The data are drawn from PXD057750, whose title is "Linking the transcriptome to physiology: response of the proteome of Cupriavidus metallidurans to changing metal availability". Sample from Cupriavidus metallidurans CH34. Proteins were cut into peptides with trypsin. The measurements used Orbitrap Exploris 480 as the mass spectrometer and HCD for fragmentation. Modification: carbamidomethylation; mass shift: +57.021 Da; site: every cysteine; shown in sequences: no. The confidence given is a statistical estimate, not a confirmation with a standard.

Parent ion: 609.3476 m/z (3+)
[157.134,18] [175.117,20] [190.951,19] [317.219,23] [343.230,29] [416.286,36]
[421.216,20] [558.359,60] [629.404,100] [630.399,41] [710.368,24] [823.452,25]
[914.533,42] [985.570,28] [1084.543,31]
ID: EEIKEVLAGDIAAAVGLK (90%)
Formula: C81H140N20O27
Matched intensity: 71%
Bond coverage: 7 of 17
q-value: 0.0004
Protein's organism: Cupriavidus metallidurans
Observed mass: 1825.021 Da
Order taken from the database: E1-L7, G9-D10, G16-K18
Matched peaks: 317.219 [y3], 416.286 [y4], 558.359 [y6], 629.404 [y7], 710.368 [b6-18], 823.452 [b7-18], 914.533 [y10], 985.570 [y11], 1084.543 [b10]